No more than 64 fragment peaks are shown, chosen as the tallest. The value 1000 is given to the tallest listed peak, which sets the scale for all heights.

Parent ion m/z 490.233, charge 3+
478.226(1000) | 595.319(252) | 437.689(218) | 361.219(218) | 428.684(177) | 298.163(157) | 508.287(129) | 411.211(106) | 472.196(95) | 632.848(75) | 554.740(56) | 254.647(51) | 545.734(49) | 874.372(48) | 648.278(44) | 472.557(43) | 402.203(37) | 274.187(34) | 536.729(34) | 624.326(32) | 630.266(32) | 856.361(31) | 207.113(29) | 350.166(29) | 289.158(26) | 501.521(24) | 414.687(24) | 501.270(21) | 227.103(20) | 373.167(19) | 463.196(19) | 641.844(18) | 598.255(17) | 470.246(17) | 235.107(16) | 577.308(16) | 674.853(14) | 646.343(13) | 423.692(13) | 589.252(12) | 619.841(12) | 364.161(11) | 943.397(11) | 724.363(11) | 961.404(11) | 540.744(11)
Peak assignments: 274.187 (y_2), 361.219 (y_3), 508.287 (y_4), 254.647 (y_4²⁺), 595.319 (y_5), 298.163 (y_5²⁺), 724.363 (y_6), 411.211 (y_7²⁺), 648.278 (b_5), 373.167 (b_6²⁺), 874.372 (b_7), 437.689 (b_7²⁺), 961.404 (b_8), 554.740 (b_9²⁺), 598.255 (b_10²⁺), 577.308 (y_5-H2O), 289.158 (y_5-H2O²⁺), 402.203 (y_7-H2O²⁺), 630.266 (b_5-H2O), 364.161 (b_6-H2O²⁺), 856.361 (b_7-H2O), 428.684 (b_7-H2O²⁺), 943.397 (b_8-H2O), 472.196 (b_8-H2O²⁺), 545.734 (b_9-H2O²⁺), 589.252 (b_10-H2O²⁺), 207.113 (internal FS-CO), 227.103 (internal PE), 235.107 (internal FS)
Interpretation: EFHFSPESFSVR
Posterior probability: 0.99
Mods: none; Molecular formula: C68H93N17O20; Cleavages seen: 6 of 11; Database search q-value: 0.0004; Residues whose order the peaks leave open: E1-S5, V11-R12

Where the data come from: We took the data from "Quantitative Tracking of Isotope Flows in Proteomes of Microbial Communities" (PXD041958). Recorded for this sample: organism: acid mine drainage microbial community; material: biofilm; time: time point 0; setting: laboratory bioreactor, 40 °C, aerobic. The peptides result from digestion with trypsin. Mass spectrometer LTQ Orbitrap Velos, fragmentation CID.